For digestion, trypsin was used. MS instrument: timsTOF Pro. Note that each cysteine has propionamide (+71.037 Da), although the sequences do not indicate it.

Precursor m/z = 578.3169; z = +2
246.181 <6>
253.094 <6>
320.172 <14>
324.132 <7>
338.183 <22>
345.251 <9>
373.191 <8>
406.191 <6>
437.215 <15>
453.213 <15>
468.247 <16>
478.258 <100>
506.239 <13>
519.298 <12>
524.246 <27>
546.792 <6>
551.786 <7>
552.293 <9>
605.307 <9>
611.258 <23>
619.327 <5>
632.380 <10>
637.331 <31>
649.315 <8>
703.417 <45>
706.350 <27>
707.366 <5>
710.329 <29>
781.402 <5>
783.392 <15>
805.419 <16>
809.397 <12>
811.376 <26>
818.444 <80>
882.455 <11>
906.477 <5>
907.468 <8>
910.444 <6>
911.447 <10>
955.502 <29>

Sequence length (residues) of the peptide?
Peptide length = 10 residues.

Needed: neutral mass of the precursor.
1154.619 Da. Working: subtract the proton mass 1.00728 from the m/z, then multiply by 2.

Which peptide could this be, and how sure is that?
SLHDALCVVK - secure, 99%

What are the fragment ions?
y2	246.181
int HD	253.094
b3-H2O	320.172
int HDA	324.132
b3	338.183
y3	345.251
int CVV	373.191
b7(2+)	406.191
int LHDA	437.215
b4	453.213
y8(2+)	478.258
b5-H2O	506.239
y4	519.298
b5	524.246
y5	632.380
b6	637.331
y6	703.417
b7	811.376
y7	818.444
a8	882.455
b8	910.444
y8	955.502

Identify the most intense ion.
What appears at m/z 478.258 is y8(2+), namely the last 8 residues (HDALCVVK), charge 2+.

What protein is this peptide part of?
T-complex protein 1 subunit alpha (TCP1, P17987), residues 391 to 400.

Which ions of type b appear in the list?
b3, b4, b5, b6, b7 and b8.

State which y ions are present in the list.
y2, y3, y4, y5, y6, y7 and y8.